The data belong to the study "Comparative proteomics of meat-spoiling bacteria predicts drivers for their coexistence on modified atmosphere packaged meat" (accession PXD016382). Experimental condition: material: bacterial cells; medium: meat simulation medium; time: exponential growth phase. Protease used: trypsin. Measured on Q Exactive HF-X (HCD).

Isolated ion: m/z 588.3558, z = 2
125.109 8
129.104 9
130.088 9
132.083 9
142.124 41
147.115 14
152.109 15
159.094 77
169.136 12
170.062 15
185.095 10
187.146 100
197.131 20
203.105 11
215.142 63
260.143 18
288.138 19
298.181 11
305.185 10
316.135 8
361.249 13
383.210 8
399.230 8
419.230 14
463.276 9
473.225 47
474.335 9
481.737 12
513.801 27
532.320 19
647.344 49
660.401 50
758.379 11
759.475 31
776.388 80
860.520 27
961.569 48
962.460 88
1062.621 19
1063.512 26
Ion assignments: 147.115 (y1 +K), 361.249 (y3 +TL), 474.335 (y4 +I), 660.401 (y6 +GE), 759.475 (y7 +V), 860.520 (y8 +T), 961.569 (y9 +T), 1062.621 (y10 +T), 215.142 (b2 +IT), 129.104 (y1-H2O), 130.088 (y1-NH3), 197.131 (b2-H2O), 298.181 (b3-H2O), 399.230 (b4-H2O), 187.146 (a2)
Best candidate: ITTTVGEITLK
Reliability: almost certain, 99%
Molecular formula: C52H94N12O18 | Mass error: +13.7 ppm | Measured neutral mass: 1174.697 Da
Probable co-eluting peptide: LTWEDLNSAK, charge 2, m/z 588.81; its peaks: 305.185 (y3), 419.230 (y4), 532.320 (y5), 647.344 (y6), 758.379 (b6), 776.388 (y7)